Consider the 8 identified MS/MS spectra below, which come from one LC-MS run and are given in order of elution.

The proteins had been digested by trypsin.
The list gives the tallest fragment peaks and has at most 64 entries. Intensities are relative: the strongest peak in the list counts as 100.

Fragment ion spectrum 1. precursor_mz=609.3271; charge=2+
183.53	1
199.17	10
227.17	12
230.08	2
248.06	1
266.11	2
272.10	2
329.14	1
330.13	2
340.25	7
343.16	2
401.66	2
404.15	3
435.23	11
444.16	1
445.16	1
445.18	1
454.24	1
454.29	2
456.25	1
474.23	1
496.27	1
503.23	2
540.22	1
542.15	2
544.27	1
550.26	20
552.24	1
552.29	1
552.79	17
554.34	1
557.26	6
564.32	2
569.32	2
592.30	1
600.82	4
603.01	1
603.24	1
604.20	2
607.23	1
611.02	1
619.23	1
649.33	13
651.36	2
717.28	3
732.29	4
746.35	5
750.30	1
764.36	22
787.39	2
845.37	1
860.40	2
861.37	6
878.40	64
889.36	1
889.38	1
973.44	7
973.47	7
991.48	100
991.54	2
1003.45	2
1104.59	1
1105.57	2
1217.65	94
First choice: LIINDVDC(cam)KK
Est. probability: 99%
Also possible: none
Elemental formula: C52H92N14O17S; Matched intensity: 85%
Peak assignments:
mz,ion
991.48,y8
1217.65,parent
878.40,y7
764.36,y6
550.26,y4
552.79,y9^2+
649.33,y5
227.17,b2
435.23,y3
199.17,a2
973.47,y8-H2O
340.25,b3
861.37,y7-NH3
746.35,y6-H2O
600.82,parent-NH3^2+
404.15,internal DC(cam)K
454.29,b4
343.16,internal IND
651.36,b6-NH3
230.08,internal ND
569.32,b5
860.40,y7-H2O
552.29,b5-NH3
544.27,y9-NH3^2+
1104.59,y9

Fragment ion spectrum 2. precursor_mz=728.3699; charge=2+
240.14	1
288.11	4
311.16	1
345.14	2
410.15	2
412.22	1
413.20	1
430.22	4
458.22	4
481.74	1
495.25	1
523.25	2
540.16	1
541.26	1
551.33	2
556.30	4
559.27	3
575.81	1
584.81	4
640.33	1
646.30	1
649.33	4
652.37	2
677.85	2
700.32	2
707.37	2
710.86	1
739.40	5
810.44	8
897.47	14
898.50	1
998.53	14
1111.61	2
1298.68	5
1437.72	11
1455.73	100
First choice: TGEGLTSASTFTKR
Est. probability: 99%
Also possible: none
Elemental formula: C61H102N18O23; Matched intensity: 82%
Peak assignments:
mz,ion
1455.73,parent
998.53,y9
897.47,y8
810.44,y7
739.40,y6
584.81,y11^2+
649.33,y12^2+
458.22,b5
288.11,b3
556.30,y10^2+
559.27,b6
677.85,y13^2+
345.14,b4
551.33,y4
652.37,y5
1111.61,y10
575.81,y11-H2O^2+
640.33,y12-H2O^2+
646.30,b7
541.26,b6-H2O

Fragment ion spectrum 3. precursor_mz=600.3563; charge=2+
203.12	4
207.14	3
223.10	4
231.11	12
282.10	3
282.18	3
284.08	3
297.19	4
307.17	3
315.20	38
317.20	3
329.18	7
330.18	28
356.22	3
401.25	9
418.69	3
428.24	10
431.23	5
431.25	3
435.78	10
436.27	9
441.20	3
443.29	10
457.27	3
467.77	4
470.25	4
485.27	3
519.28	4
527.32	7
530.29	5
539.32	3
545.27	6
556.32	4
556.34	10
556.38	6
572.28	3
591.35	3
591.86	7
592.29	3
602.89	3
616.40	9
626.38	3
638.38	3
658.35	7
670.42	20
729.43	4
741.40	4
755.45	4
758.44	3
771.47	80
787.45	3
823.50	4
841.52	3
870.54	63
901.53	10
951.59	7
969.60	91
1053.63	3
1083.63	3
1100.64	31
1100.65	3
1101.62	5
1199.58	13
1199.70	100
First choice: VMVVTNLKPAK
Est. probability: 99%
Also possible: none
Elemental formula: C54H98N14O14S; Matched intensity: 69%
Peak assignments:
mz,ion
1199.70,parent
969.60,y9
771.47,y7
870.54,y8
315.20,y3
330.18,b3
670.42,y6
231.11,b2
435.78,y8^2+
443.29,y4
951.59,y9-H2O
591.86,parent-NH3^2+
527.32,b10^2+
556.38,y5
530.29,b5
203.12,a2
457.27,internal TNLK
1053.63,b10
1100.65,y10
591.35,parent-H2O^2+
1083.63,y10-NH3

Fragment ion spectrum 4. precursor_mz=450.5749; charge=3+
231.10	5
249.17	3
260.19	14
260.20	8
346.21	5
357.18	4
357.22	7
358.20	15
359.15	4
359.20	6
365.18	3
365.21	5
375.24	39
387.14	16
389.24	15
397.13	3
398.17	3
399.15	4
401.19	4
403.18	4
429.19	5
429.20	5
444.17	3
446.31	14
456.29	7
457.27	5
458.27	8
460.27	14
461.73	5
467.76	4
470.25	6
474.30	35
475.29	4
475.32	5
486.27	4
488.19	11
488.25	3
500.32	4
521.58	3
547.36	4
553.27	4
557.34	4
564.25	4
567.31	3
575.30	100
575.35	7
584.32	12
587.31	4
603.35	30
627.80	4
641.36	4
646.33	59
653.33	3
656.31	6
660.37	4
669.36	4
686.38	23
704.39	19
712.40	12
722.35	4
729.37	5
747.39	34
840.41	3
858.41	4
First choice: KFVVETADAEIK
Est. probability: 99%
Also possible: none
Elemental formula: C61H100N14O20; Matched intensity: 69%
Peak assignments:
mz,ion
575.30,y5
646.33,y6
375.24,b3
474.30,b4
747.39,y7
603.35,b5
686.38,b6-H2O
704.39,b6
387.14,internal ADAE
358.20,b3-NH3
389.24,y3
460.27,y4
446.31,a4
260.20,y2
456.29,b4-H2O
357.22,b3-H2O
457.27,b4-NH3
231.10,internal ET
729.37,y7-H2O
858.41,y8-H2O
359.15,internal TADA
365.18,y7-H2O^2+
488.25,y9^2+

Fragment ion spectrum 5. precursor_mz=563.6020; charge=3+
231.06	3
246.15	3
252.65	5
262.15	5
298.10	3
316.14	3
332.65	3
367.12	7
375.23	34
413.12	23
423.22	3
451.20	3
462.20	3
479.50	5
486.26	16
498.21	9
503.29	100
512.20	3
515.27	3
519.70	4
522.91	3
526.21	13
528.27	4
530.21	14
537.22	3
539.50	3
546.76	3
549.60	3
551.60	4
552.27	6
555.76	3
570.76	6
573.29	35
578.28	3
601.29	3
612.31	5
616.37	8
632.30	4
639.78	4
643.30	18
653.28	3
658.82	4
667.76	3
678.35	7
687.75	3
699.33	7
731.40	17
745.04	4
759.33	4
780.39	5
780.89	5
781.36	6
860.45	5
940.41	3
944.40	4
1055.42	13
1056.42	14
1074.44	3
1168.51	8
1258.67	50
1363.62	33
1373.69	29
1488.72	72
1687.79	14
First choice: EADDIREEDIQISR
Est. probability: 99%
Also possible: none
Elemental formula: C68H113N21O29; Matched intensity: 70%
Peak assignments:
mz,ion
503.29,y4
1488.72,y12
1258.67,y10
573.29,y9^2+
375.23,y3
1373.69,y11
413.12,b4-H2O
731.40,y6
486.26,y4-NH3
530.21,internal REED
1056.42,b9-NH3
1055.42,b9-H2O
526.21,b5-H2O
616.37,y5
1168.51,b10-H2O
678.35,y11-H2O^2+
780.89,y13^2+ isotope
262.15,y2
860.45,y7
780.39,y13^2+
528.27,internal IREE
940.41,b8-H2O
298.10,b3-H2O
537.22,b9^2+

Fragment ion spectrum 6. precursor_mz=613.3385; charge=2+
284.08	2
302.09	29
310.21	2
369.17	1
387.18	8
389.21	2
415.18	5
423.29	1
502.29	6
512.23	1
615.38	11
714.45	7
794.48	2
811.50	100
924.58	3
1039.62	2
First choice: DADIPVIIVDR
Est. probability: 99%
Also possible: none
Elemental formula: C54H92N14O18; Matched intensity: 99%
Peak assignments:
mz,ion
811.50,y7
302.09,b3
615.38,y5
387.18,a4
714.45,y6
502.29,y4
415.18,b4
924.58,y8
310.21,internal IPV
284.08,b3-H2O
1039.62,y9
389.21,y3
794.48,y7-NH3
423.29,internal IPVI
512.23,b5

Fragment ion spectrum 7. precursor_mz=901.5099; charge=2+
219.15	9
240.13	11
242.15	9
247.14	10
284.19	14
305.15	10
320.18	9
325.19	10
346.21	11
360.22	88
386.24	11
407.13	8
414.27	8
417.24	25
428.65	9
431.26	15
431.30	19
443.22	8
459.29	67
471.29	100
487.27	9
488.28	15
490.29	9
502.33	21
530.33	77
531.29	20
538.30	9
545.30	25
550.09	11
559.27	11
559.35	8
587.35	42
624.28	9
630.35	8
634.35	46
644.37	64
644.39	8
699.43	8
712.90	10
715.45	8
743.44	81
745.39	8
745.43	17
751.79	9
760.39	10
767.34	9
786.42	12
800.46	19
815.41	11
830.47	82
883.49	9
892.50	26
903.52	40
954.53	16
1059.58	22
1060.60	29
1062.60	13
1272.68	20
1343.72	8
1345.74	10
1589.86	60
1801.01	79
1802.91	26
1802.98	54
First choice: LVFVAGGVGTAPVYPQVK
Est. probability: 99%
Also possible: none
Elemental formula: C86H136N20O22; Matched intensity: 58%
Peak assignments:
mz,ion
471.29,y4
360.22,b3
830.47,y7
743.44,b8
530.33,b5
459.29,b4
644.37,b7
1589.86,y16
634.35,y5
587.35,b6
892.50,parent-H2O^2+
417.24,internal VFVA
1059.58,y10
1272.68,y13
800.46,b9
431.30,a4
954.53,b11-H2O
786.42,y16-H2O^2+
712.90,y15-H2O^2+
883.49,b10-H2O
1343.72,y14

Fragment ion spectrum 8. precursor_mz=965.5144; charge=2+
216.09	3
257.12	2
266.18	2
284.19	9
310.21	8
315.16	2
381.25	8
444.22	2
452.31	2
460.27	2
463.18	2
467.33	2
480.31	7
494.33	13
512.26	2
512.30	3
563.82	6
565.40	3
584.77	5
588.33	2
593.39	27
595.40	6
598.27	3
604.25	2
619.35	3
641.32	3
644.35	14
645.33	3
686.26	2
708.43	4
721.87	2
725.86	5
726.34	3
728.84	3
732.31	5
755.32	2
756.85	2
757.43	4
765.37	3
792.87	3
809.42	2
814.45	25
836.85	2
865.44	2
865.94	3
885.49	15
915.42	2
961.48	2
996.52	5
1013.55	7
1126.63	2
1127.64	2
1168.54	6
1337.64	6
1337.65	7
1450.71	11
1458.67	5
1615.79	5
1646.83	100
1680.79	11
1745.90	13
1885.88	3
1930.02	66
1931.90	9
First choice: ALVPVLPSEEEFPYAIR
Est. probability: 90%
Also possible: none
Elemental formula: C91H140N20O26; Matched intensity: 54%
Peak assignments:
mz,ion
1646.83,y14
1930.02,parent
593.39,b6
1745.90,y15
1450.71,y12
284.19,b3
310.21,internal LVP
381.25,b4
480.31,b5
1337.64,y11
725.86,y12^2+
565.40,a6
619.35,y5
266.18,b3-H2O